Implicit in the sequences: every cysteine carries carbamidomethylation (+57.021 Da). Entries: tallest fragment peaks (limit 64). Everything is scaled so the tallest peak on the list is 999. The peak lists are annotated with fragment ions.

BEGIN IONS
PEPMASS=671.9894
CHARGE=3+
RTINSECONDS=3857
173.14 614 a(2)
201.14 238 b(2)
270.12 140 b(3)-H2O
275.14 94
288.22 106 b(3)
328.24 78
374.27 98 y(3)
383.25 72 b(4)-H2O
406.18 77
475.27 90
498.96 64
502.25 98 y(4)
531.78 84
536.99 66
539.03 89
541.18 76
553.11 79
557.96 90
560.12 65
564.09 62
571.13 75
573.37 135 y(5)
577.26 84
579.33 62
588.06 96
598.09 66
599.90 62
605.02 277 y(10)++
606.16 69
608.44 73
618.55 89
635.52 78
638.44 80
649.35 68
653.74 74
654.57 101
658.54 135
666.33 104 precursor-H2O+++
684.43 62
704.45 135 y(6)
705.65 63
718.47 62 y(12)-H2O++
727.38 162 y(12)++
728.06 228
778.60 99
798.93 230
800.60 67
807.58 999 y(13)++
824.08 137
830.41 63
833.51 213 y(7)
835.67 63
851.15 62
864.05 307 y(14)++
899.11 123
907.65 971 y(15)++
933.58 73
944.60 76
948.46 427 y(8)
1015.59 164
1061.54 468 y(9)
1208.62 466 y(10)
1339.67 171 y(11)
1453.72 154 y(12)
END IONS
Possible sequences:
- SLSLCNMFLDEMAKQAR | 99%
Mass error: -0.9 ppm; Intensity explained: 63%; Cleavages seen: 13 of 16; Protein match: Nck-associated protein 1 (NCKAP1, A0ABM5EVP0); Position in protein: 601-617; Species: Pogona vitticeps; Observed mass: 2012.946 Da

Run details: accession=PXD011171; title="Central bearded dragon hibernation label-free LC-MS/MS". Species of origin: Pogona vitticeps. Tissue homogenized in RIPA buffer with protease inhibitors, trypsin digestion, nanoLC C18 60 min gradient, Orbitrap Fusion Lumos positive DDA, HCD with ion-trap MS2, label-free quantification, Mascot search. Digestion enzyme: trypsin. MS used: Orbitrap Fusion Lumos. The fragment scans are low resolution (about ±0.5 m/z).